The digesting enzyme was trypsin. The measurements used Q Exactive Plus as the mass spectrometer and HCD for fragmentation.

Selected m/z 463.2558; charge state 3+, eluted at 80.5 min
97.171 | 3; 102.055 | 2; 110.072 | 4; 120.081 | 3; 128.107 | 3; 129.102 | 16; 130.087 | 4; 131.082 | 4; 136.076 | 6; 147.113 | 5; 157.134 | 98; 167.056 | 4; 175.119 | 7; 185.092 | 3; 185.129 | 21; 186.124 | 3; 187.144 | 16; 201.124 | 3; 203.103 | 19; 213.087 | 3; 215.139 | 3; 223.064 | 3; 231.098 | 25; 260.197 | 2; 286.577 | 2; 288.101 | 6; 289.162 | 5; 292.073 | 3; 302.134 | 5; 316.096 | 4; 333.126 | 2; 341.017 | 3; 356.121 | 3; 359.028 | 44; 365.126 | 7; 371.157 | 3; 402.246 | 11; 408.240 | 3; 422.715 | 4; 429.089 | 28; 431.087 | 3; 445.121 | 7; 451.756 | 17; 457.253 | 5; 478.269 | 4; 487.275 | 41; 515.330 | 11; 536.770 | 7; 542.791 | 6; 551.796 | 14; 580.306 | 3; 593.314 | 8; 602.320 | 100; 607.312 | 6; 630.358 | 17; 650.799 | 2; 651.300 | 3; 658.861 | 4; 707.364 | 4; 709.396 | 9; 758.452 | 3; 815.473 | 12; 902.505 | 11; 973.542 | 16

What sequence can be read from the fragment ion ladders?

Precursor (3+) at m/z 463.2558: neutral mass 1386.746 Da.

Start at 19.018 (water plus a proton) and follow the y series from the C-terminus:
y1 175.119: +156.101 = R
y2 289.162: +114.043 = N
y3 402.246: +113.084 = L/I
y4 515.330: +113.084 = L/I
y5 630.358: +115.028 = D
y6 758.452: +128.094 = K
y7 815.473: +57.021 = G
y8 902.505: +87.032 = S
y9 973.542: +71.037 = A
Remainder from the last y ion to MH+: 414.21 = an unread stretch

From these steps alone: (414.21 Da)ASGKDLLNR. Leu and Ile weigh the same, so both are written L.

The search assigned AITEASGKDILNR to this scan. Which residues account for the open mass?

Gap 414.21 -> AITE (414.211)
Calculated mass 1386.747 Da; observed 1386.746 Da.

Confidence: almost certain
Peak assignments:
- y1, 175.119
- y2, 289.162
- y3, 402.246
- y4, 515.330
- y5, 630.358
- y6, 758.452
- y7, 815.473
- y7^2, 408.240
- y8, 902.505
- y8^2, 451.756
- y9, 973.542
- y9^2, 487.275
- y10^2, 551.796
- y11^2, 602.320
- y12^2, 658.861
- b2, 185.129
- y9-H2O^2, 478.269
- y10-H2O^2, 542.791
- y11-H2O^2, 593.314
- a2, 157.134
- p-H2O^3, 457.253
- internal GK, 186.124
- internal IT-CO, 187.144
- internal TE-CO, 203.103
- internal TE-H2O, 213.087
- internal IT, 215.139
- internal TE, 231.098
- internal TEA, 302.134
- E immonium, 102.055